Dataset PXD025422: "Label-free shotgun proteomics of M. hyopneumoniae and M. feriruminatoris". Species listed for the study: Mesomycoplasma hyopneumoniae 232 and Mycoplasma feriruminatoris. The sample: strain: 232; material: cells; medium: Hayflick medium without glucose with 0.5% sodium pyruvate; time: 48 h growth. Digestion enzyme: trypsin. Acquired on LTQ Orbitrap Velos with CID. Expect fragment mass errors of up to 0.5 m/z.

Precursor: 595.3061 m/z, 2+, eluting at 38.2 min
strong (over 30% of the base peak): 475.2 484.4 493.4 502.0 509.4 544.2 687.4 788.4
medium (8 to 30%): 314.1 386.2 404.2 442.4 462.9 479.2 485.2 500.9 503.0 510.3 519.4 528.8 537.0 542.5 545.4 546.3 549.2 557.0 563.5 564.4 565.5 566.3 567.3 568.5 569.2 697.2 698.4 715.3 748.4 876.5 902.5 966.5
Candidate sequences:
1. DATNTVLAQEK, 0.99
Modified residues: none
Elemental formula: C49H84N14O20
Backbone bonds with an ion: 5 of 10
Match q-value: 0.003
Protein match: Large ribosomal subunit protein uL22 (rplV, Q601K9)
Residues: 190-200
Neutral mass: 1188.598 Da
Cleavage: one end was not made by the enzyme
Order not shown by the fragments: D1-T3, V6-L7, Q9-K11
Annotated peaks:
  404.2 y3
  475.2 y4
  687.4 y6
  788.4 y7
  902.5 y8
  715.3 b7
  493.4 y9-H2O^2+